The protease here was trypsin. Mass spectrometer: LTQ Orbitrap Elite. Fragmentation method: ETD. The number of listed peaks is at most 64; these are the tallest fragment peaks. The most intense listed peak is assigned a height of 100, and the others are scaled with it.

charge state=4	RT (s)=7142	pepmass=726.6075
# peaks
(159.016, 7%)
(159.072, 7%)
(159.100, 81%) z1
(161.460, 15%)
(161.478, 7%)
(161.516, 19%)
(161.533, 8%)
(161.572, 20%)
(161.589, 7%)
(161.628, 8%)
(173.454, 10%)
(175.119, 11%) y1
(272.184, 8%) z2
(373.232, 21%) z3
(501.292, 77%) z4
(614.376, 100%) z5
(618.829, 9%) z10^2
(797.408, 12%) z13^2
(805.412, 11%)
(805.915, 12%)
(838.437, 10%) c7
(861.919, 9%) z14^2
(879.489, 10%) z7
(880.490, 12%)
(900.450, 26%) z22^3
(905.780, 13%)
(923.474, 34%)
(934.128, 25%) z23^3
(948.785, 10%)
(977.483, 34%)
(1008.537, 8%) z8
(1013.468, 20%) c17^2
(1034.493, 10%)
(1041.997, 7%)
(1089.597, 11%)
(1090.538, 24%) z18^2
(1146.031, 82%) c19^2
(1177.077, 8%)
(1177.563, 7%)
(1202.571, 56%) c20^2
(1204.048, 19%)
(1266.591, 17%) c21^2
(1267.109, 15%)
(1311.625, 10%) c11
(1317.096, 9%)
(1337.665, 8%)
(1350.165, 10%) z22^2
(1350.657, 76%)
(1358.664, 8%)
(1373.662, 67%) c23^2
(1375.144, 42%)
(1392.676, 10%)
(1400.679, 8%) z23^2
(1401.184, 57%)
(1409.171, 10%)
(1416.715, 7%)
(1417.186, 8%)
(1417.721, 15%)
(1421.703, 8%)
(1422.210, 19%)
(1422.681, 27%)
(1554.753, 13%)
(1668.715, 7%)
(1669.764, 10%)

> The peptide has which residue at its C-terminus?
Arginine, i.e. R.

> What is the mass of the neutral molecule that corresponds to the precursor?
(m/z − 1.00728) × 4 = 2902.401 Da.

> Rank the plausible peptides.
STAYERLENTEDIEEVEQHIQTIR (0.99)

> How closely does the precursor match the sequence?
The m/z should be 726.6059 in theory, so the error is +2.2 ppm.

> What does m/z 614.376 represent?
The signal at m/z 614.376 is annotated z5: the last 5 residues (IQTIR), charge 1+.

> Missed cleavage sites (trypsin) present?
Missed after R6; count 1.

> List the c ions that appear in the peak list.
c7, c11, c17, c19, c20, c21 and c23.